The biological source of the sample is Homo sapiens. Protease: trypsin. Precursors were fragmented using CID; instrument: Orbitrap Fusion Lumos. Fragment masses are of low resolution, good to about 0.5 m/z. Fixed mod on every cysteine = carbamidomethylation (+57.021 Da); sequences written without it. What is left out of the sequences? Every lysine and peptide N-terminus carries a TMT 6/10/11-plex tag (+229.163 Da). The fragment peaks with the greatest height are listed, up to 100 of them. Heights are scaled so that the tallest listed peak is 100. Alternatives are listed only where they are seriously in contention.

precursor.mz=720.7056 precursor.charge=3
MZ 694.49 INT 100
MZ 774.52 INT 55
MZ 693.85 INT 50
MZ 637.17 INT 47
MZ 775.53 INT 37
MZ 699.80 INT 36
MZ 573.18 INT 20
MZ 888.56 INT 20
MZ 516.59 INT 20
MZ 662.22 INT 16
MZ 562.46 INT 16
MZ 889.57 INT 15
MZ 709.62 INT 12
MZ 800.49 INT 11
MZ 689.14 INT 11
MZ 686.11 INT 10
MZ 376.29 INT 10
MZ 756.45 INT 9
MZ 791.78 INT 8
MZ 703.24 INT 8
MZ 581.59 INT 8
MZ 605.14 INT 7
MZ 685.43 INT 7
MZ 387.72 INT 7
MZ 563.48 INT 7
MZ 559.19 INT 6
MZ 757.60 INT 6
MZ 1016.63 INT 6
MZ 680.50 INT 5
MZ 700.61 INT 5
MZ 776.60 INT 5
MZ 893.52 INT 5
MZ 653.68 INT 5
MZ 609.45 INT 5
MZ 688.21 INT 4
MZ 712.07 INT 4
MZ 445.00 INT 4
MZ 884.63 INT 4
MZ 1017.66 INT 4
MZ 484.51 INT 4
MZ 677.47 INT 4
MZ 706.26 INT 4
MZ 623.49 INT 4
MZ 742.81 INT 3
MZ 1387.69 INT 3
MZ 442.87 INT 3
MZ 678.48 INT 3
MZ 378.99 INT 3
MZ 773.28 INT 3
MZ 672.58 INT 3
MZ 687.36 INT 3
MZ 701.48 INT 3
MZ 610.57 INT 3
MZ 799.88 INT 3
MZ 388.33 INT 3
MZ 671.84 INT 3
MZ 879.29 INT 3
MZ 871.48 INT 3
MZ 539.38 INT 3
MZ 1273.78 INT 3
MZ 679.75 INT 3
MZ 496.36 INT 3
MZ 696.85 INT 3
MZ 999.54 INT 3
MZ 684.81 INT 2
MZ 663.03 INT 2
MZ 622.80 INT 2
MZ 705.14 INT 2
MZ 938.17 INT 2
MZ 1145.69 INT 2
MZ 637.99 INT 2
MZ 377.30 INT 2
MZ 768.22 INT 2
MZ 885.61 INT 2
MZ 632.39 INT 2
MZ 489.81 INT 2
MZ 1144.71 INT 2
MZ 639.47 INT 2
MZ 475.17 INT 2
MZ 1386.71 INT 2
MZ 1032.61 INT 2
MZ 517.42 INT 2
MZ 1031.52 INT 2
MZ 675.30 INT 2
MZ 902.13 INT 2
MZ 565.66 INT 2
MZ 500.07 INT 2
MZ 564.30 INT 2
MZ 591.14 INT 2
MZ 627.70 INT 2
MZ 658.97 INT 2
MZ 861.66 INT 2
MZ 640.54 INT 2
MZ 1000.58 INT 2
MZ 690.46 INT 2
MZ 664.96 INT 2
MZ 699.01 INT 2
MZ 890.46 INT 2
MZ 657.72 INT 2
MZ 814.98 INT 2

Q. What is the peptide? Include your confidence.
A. EHIM(ox)QM(ox)LQNPDWK 0.99

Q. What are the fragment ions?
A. y4 at 774.52, b9^2 at 693.85, b8^2 at 637.17, b7^2 at 573.18, y5 at 888.56, b6^2 at 516.59, y2 at 562.46, y1 at 376.29, b4 at 756.45, y9^2 at 703.24, y2 13C at 563.48, y6 at 1016.63, b3 at 609.45, y6 13C at 1017.66, y3 at 677.47, y5-NH3 at 871.48, b2 at 496.36, y1 13C at 377.30, b7 at 1144.71, b9 at 1386.71, b6 at 1031.52

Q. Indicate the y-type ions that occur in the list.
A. y1, y2, y3, y4, y5, y6 and y9.

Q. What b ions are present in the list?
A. b2, b3, b4, b6, b7, b8 and b9.

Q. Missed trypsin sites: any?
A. Missed cleavages: none.

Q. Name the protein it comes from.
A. Importin-5 (IPO5, O00410), residues 361 to 373.